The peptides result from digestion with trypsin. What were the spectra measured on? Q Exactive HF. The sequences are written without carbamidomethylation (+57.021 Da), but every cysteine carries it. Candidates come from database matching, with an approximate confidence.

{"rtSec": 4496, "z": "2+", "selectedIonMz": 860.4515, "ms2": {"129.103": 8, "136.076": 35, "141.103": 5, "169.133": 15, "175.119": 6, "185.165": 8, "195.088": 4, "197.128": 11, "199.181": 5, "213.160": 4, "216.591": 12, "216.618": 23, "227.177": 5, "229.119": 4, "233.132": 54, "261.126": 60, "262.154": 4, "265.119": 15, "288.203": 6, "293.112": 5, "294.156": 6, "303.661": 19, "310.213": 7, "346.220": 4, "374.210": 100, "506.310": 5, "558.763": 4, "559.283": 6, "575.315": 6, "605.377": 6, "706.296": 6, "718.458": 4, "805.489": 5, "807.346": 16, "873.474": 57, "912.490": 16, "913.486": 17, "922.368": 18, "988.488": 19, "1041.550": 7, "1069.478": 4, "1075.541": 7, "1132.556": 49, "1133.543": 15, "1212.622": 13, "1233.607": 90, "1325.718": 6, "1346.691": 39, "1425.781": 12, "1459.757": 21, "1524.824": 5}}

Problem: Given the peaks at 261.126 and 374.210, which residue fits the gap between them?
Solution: With a residue mass of 113.084, leucine or isoleucine (L/I) matches the gap of 113.084.

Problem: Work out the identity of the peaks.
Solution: 175.119 (y1); 197.128 (b2-CH4SO); 199.181 (int(IL-CO)); 227.177 (int(IL)); 233.132 (a2); 261.126 (b2); 288.203 (y2); 310.213 (b3-CH4SO); 346.220 (a3); 374.210 (b3); 575.315 (y5); 873.474 (y8); 1075.541 (y10); 1132.556 (y11); 1233.607 (y12); 1346.691 (y13)

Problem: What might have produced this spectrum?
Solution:
- M(ox)ILITGSN(deam)GQLGTELR (99%)

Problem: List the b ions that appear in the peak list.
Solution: b2 and b3.